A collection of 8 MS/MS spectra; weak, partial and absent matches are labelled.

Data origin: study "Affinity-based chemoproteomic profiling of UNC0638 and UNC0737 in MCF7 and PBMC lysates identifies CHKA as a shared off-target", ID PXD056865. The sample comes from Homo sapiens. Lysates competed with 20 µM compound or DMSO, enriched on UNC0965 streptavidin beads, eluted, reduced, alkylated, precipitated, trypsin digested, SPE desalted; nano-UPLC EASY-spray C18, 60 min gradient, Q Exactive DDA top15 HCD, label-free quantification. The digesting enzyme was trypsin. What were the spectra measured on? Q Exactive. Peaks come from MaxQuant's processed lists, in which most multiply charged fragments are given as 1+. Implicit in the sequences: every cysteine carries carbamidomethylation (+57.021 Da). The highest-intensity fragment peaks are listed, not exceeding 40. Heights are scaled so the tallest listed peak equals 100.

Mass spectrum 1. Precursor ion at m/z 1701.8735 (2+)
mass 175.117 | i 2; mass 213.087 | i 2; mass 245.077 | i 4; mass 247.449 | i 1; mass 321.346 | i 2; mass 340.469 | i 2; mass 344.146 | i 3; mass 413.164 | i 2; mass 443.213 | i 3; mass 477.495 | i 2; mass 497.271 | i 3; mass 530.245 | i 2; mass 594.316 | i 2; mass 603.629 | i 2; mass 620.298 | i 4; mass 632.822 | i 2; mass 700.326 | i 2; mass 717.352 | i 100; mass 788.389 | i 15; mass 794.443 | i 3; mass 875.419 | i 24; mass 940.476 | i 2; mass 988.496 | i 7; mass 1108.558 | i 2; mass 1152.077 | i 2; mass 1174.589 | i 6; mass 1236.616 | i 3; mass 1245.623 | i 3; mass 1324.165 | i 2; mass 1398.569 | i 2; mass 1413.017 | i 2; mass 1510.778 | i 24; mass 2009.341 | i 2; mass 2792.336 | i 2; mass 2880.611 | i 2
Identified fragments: y1 +R = 175.12; y6 = 620.30; y7 +P = 717.35; y8 +A = 788.39; y9 +S = 875.42; y10 +I = 988.50; y12 +SV = 1174.59; y16 = 1510.78; b2 +DE = 245.08; b3 +V = 344.15; b4 +V = 443.21; b5 +S = 530.25; y7-NH3 = 700.33; int. PSALQ = 497.27
Candidates, best first:
1. DEVVSPLPSALQGPSGSLSAPPAASVISAPPSSSSR, 90%
Elemental formula: C146H240N40O53 | Precursor error: +0.3 ppm | Residues the ladder does not order: D1-E2, P6-A20, P21-A24, S25-V26, P31-S35

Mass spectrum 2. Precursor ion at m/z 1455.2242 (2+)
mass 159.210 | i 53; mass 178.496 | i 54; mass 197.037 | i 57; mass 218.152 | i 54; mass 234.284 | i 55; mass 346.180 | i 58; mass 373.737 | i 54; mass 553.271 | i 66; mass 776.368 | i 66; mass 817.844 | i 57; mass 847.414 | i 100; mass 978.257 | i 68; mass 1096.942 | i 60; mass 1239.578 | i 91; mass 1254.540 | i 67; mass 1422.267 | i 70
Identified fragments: y2 +AK = 218.15; y7 = 776.37; y8 +A = 847.41; y11 +NFM = 1239.58; b3 +LMT = 346.18
Candidates, best first:
1. LMTVVSGPDPVNTVFLNFMAVQDDTAK, 60%

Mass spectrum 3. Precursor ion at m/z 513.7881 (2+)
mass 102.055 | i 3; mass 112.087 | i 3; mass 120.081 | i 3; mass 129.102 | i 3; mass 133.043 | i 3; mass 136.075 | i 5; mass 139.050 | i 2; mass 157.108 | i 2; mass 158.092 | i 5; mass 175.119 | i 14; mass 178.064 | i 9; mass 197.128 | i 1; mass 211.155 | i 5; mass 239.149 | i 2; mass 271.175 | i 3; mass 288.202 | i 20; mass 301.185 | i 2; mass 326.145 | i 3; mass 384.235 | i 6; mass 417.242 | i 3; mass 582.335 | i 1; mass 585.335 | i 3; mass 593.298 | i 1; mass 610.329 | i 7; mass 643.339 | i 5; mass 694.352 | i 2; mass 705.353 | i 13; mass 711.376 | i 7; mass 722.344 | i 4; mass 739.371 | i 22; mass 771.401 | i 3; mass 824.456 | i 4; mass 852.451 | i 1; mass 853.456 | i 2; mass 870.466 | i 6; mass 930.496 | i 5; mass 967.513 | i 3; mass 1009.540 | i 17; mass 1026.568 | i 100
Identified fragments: y1 +R = 175.12; y2 +L = 288.20; y3 +E = 417.24; y5 +PE = 643.34; y6 +Q = 771.40; y7 +V = 870.47; b3 +RVQ = 384.24; b5 +PE = 610.33; b6 +E = 739.37; b7 +L = 852.45; y1-H2O = 157.11; y1-NH3 = 158.09; y2-NH3 = 271.18; b2-NH3 = 239.15; b5-NH3 = 593.30; b6-NH3 = 722.34; a5 = 582.34; a6 = 711.38; a7 = 824.46; parent = 1026.57; immonium E = 102.06; immonium R-NH3 = 112.09
Candidates, best first:
1. RVQPEELR, 99%
Elemental formula: C43H75N15O14 | Precursor error: -0.1 ppm | Residues the ladder does not order: P4-E5

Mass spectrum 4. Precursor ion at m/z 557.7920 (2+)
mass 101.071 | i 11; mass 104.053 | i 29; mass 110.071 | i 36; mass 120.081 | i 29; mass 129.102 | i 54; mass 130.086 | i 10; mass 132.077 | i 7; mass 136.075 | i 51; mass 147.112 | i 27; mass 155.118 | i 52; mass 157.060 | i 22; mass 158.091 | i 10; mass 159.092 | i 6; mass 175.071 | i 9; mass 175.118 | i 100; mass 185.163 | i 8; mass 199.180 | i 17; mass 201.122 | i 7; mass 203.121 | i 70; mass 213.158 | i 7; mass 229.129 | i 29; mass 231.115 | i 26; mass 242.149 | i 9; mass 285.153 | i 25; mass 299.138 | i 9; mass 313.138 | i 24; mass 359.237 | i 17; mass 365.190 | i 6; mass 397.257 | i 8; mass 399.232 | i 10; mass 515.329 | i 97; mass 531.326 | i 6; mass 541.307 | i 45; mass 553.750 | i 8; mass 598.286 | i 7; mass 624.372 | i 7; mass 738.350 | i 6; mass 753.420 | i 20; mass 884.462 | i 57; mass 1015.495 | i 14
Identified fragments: y1 +K = 147.11; y3 +HL = 397.26; y5 +LN = 624.37; y6 +E = 753.42; y7 +M = 884.46; y8 +M = 1015.50; b2 +VM = 231.12; y1-H2O = 129.10; y1-NH3 = 130.09; a2 = 203.12; int. LNH = 365.19; immonium M = 104.05; immonium H = 110.07
Candidates, best first:
1. VMMELNHLK, 99%
Elemental formula: C48H83N13O13S2 | Precursor error: +1.8 ppm | Residues the ladder does not order: L5-N6, H7-L8

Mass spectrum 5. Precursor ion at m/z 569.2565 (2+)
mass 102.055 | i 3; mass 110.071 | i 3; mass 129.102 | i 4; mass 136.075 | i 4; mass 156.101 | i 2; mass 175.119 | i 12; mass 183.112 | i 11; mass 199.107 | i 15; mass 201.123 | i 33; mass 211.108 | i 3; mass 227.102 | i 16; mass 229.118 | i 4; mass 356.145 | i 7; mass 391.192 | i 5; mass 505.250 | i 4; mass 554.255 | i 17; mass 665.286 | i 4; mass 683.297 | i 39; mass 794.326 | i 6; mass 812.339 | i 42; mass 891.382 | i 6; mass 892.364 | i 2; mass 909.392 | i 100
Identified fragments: y1 +R = 175.12; y3 +SE = 391.19; y4 +Y = 554.26; y5 +E = 683.30; y6 +E = 812.34; y7 +P = 909.39; b2 +EV = 229.12; y5-H2O = 665.29; y6-H2O = 794.33; y7-H2O = 891.38; y7-NH3 = 892.36; b2-H2O = 211.11; a1 = 102.06; a2 = 201.12; int. PE-CO = 199.11; int. PE = 227.10; int. PEE = 356.15; immonium Y = 136.08
Candidates, best first:
1. EVPEEYSER, 99%
Elemental formula: C48H72N12O20 | Precursor error: -0.1 ppm | Residues the ladder does not order: E1-V2, S7-E8

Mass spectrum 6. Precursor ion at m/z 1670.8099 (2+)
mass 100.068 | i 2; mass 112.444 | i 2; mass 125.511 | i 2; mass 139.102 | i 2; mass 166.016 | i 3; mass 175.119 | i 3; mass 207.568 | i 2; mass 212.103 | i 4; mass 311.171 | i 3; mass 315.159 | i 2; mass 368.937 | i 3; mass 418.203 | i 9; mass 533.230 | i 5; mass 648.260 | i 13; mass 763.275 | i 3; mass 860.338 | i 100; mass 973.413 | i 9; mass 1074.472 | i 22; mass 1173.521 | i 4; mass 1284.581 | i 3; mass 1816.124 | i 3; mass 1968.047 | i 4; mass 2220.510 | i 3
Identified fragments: y1 +R = 175.12; y3 +NE = 418.20; y4 +D = 533.23; y5 +D = 648.26; y6 +D = 763.28; y7 +P = 860.34; y8 +I = 973.41; y9 +T = 1074.47; y10 +V = 1173.52; y11-NH3 = 1284.58; int. PN = 212.10; int. PNV = 311.17
Candidates, best first:
1. INSSPNVNTTASGVEDLNIIQVTIPDDDNER, 90%
Elemental formula: C138H226N40O56 | Precursor error: -0.4 ppm | Residues the ladder does not order: I1-Q21, N29-E30

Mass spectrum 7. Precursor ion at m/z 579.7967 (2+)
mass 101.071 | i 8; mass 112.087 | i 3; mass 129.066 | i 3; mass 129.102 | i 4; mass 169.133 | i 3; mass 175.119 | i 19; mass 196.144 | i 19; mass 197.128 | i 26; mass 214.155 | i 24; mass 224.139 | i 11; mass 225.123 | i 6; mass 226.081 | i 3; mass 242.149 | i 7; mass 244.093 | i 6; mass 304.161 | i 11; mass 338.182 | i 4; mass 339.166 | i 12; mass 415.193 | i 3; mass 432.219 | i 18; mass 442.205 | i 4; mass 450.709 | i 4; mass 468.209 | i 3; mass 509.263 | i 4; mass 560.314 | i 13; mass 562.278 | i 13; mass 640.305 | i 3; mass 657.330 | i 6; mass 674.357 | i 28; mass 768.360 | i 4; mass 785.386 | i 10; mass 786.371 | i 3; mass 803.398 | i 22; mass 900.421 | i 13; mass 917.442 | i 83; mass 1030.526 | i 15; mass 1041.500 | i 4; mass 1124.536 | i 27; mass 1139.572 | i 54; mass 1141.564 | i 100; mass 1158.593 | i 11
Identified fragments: y1 +R = 175.12; y2 +E = 304.16; y3 +Q = 432.22; y4 +K = 560.31; y5 +N = 674.36; y6 +E = 803.40; y7 +N = 917.44; y8 +L = 1030.53; b2 +QL = 242.15; y3-NH3 = 415.19; y5-NH3 = 657.33; y6-H2O = 785.39; y6-NH3 = 786.37; y7-NH3 = 900.42; y7-NH3 2+ = 450.71; b2-H2O = 224.14; b2-NH3 = 225.12; b3-H2O = 338.18; b3-NH3 = 339.17; b4-NH3 = 468.21; a1 = 101.07; a2 = 214.16; int. NE-H2O = 226.08; int. NE = 244.09; immonium R-NH3 = 112.09
Candidates, best first:
1. QLNENKQER, 99%
Elemental formula: C46H79N17O18 | Precursor error: -0.0 ppm | Residues the ladder does not order: none

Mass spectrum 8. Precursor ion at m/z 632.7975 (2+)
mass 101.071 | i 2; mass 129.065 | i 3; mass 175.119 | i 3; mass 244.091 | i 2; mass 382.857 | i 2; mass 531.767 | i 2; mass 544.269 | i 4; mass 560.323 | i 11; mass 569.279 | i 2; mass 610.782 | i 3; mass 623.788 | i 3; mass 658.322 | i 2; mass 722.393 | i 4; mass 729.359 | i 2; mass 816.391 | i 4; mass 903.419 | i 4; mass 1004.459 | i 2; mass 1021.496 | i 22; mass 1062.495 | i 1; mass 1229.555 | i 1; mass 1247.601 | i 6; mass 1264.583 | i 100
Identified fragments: y1 +R = 175.12; y4 +RQT = 560.32; y9 = 1021.50; b2 +GA = 129.07; b3 +D = 244.09; y5-NH3 = 658.32; y6-NH3 = 729.36; y7-NH3 = 816.39; y8-NH3 = 903.42; a2 = 101.07; parent-H2O 2+ = 623.79; parent = 1264.58
Candidates, best first:
1. GADTSSADRQTR, 90%
Elemental formula: C47H81N19O22 | Precursor error: +0.1 ppm | Residues the ladder does not order: G1-A2, T4-D8, R9-T11